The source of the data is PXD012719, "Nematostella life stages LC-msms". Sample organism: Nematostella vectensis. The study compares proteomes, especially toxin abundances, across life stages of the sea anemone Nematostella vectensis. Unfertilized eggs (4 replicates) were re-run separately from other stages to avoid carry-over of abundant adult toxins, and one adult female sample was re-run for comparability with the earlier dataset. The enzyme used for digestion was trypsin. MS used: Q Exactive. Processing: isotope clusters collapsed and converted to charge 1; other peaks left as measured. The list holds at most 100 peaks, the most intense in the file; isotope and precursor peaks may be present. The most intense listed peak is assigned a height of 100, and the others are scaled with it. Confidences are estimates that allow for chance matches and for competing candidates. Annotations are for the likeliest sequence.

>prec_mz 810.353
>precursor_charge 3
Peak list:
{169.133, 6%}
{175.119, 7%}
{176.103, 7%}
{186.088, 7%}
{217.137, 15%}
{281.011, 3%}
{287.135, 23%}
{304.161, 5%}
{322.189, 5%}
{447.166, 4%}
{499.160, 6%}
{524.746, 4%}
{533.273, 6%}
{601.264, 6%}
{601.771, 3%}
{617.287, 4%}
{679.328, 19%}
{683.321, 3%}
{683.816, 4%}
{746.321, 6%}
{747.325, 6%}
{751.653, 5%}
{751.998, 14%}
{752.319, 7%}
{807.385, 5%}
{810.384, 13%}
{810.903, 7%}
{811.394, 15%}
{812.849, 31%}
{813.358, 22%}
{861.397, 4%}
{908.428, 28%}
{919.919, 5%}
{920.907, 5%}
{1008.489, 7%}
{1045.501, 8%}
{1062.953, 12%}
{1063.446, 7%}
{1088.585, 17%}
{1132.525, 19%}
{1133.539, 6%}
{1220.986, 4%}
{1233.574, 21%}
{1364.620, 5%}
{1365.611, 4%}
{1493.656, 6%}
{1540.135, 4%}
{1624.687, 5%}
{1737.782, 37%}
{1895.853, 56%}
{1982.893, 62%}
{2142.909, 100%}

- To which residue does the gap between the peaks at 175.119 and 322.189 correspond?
  A residue mass of 147.068, that of phenylalanine (F), matches the observed gap of 147.070.

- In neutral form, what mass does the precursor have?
  M = (m/z − 1.00728) × 3 = 2428.037 Da.

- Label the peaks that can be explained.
  175.119 [y1 +R], 322.189 [y2 +F], 679.328 [y5 +GHY], 807.385 [y6 +Q], 908.428 [y7 +T], 1045.501 [y8 +H], 1132.525 [y9 +S], 1233.574 [y10 +T], 617.287 [y10 2+], 1364.620 [y11 +M], 1493.656 [y12 +E], 747.325 [y12 2+], 1624.687 [y13 +M], 812.849 [y13 2+], 1737.782 [y14 +I], 919.919 [y15 2+ +T], 1895.853 [y16 +G], 1982.893 [y17 +S], 2142.909 [y18 +C(cam)], 287.135 [b3 +TGQ], 447.166 [b4 +C(cam)], 1062.953 [y18-H2O 2+], 752.319 [b14-H2O 2+], 186.088 [GQ internal], 1063.446 [y18-H2O 2+ 13C]

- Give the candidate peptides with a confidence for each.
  {"TGQC(cam)SGTIMEMTSHTQGHYFR": "99%"}